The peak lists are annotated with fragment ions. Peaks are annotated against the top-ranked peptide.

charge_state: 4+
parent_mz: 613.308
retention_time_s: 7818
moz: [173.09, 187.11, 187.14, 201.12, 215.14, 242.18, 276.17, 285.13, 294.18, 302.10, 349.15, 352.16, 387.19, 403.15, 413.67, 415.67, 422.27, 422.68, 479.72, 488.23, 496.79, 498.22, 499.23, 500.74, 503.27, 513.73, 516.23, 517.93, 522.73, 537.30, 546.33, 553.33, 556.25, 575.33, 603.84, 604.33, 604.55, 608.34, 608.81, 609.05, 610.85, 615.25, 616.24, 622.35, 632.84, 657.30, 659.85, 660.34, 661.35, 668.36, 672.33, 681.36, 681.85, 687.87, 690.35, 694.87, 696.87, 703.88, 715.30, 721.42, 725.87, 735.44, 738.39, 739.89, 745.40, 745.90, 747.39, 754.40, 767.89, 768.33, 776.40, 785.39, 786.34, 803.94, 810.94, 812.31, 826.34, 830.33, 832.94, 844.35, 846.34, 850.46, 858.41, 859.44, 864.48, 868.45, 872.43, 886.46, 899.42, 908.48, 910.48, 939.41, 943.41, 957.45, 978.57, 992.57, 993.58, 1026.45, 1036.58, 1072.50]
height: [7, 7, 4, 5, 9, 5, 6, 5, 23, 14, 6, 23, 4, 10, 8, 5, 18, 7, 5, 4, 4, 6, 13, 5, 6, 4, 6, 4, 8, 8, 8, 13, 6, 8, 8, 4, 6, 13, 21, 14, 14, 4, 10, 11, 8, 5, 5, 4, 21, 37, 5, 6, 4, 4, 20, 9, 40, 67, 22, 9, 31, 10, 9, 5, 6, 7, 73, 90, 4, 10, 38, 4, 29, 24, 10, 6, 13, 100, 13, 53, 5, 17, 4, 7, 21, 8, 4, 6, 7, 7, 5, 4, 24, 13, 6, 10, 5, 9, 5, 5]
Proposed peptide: none found
Measured neutral mass: 2449.203 Da

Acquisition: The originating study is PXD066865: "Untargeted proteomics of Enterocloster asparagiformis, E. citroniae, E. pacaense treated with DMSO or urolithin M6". Sample conditions: material: cell lysate; treatment: vehicle (DMSO); time: 4 h. enzyme=trypsin. Instrument | Orbitrap Fusion.